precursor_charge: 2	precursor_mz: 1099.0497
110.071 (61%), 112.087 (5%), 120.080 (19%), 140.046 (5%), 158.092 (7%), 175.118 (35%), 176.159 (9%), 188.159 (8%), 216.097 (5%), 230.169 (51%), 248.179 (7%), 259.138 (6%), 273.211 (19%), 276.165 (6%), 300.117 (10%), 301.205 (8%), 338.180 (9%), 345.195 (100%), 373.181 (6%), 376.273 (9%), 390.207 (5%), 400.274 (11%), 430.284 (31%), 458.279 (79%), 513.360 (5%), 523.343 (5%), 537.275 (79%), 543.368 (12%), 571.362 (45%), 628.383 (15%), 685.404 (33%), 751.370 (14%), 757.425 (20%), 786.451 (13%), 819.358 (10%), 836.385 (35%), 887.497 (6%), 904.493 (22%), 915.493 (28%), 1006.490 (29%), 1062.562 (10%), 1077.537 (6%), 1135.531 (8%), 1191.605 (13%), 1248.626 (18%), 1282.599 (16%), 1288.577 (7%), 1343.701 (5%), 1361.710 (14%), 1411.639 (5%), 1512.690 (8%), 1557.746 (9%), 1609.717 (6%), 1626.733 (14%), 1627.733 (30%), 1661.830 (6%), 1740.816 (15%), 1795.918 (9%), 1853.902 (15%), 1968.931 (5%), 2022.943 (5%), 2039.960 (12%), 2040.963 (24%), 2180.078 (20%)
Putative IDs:
1) (tmt)-DLINTEFEGLPSDFNTR, 99%
Monoisotopic mass: 2196.0902 Da
Error: -2.4 ppm
Share of listed intensity explained: 66%
Bond coverage: 14 of 16
Source protein: Retinoblastoma-like protein 1 (NEMVEDRAFT_v1g239885, A7RQ05)
Organism: Nematostella vectensis
Observed mass: 2196.085 Da
Stretches of unproven order: P11-D13
Labelled peaks: imm(R-NH3) (112.087); imm(F) (120.080); y1-NH3 (158.092); y1 (175.118); int(NT) (216.097); cleaved tag (230.169); y2-NH3 (259.138); y2 (276.165); int(PSD) (300.117); b1 (345.195); y3-NH3 (373.181); y3 (390.207); a2 (430.284); b2 (458.279); y4 (537.275); a3 (543.368); b3 (571.362); b4 (685.404); b5 (786.451); y7-NH3 (819.358); y7 (836.385); a6 (887.497); b6 (915.493); y9 (1006.490); b7 (1062.562); y10 (1135.531); b8 (1191.605); b9 (1248.626); y11 (1282.599); b10-H2O (1343.701); b10 (1361.710); y12 (1411.639); y13 (1512.690); y14-NH3 (1609.717); y14 (1626.733)

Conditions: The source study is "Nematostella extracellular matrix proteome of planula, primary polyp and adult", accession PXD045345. Sample species: Nematostella vectensis. Recorded for this sample: material: decellularized mesoglea (extracellular matrix). Peptides were produced with trypsin as the protease. Instrument | Q Exactive.